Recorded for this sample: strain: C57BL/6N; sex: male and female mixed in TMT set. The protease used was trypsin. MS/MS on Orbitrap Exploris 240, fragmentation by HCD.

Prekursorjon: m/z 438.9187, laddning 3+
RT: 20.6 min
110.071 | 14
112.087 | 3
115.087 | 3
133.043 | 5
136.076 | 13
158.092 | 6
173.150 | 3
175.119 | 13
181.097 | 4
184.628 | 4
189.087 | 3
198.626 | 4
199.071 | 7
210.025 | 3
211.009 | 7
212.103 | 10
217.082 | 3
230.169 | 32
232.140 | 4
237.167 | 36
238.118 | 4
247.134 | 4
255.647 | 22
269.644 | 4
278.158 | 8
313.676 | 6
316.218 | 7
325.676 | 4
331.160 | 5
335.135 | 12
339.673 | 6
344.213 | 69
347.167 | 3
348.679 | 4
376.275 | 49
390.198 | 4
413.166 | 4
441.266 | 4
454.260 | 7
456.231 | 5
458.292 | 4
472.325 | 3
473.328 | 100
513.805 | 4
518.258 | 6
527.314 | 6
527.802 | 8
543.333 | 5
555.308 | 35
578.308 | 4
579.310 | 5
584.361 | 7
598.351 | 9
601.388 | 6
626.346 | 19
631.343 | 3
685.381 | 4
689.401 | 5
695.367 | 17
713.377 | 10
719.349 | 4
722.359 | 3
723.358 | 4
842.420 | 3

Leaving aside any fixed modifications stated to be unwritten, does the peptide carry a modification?
Yes, as follows: a TMT 6/10/11-plex tag on the N-terminus and a TMT 6/10/11-plex tag on K8.

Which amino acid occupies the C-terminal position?
The residue is lysine (K).

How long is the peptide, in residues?
Residues: 8.

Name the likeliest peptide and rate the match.
(+229.16)-NPNASEPK(+229.16) - 99%

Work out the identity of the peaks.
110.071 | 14 [none]
112.087 | 3 [none]
115.087 | 3 [none]
133.043 | 5 [none]
136.076 | 13 [none]
158.092 | 6 [none]
173.150 | 3 [none]
175.119 | 13 [none]
181.097 | 4 [none]
184.628 | 4 [none]
189.087 | 3 [internal SE-CO]
198.626 | 4 [none]
199.071 | 7 [internal SE-H2O]
210.025 | 3 [none]
211.009 | 7 [none]
212.103 | 10 [internal PN]
217.082 | 3 [internal SE]
230.169 | 32 [intact tag]
232.140 | 4 [none]
237.167 | 36 [y2 2+]
238.118 | 4 [none]
247.134 | 4 [none]
255.647 | 22 [none]
269.644 | 4 [none]
278.158 | 8 [none]
313.676 | 6 [none]
316.218 | 7 [a1]
325.676 | 4 [none]
331.160 | 5 [none]
335.135 | 12 [none]
339.673 | 6 [none]
344.213 | 69 [b1]
347.167 | 3 [none]
348.679 | 4 [none]
376.275 | 49 [y1]
390.198 | 4 [none]
413.166 | 4 [none]
441.266 | 4 [b2]
454.260 | 7 [none]
456.231 | 5 [none]
458.292 | 4 [none]
472.325 | 3 [none]
473.328 | 100 [y2]
513.805 | 4 [none]
518.258 | 6 [none]
527.314 | 6 [a3]
527.802 | 8 [none]
543.333 | 5 [none]
555.308 | 35 [b3]
578.308 | 4 [none]
579.310 | 5 [none]
584.361 | 7 [y3-H2O]
598.351 | 9 [a4]
601.388 | 6 [none]
626.346 | 19 [b4]
631.343 | 3 [none]
685.381 | 4 [a5]
689.401 | 5 [y4]
695.367 | 17 [b5-H2O]
713.377 | 10 [b5]
719.349 | 4 [none]
722.359 | 3 [none]
723.358 | 4 [none]
842.420 | 3 [b6]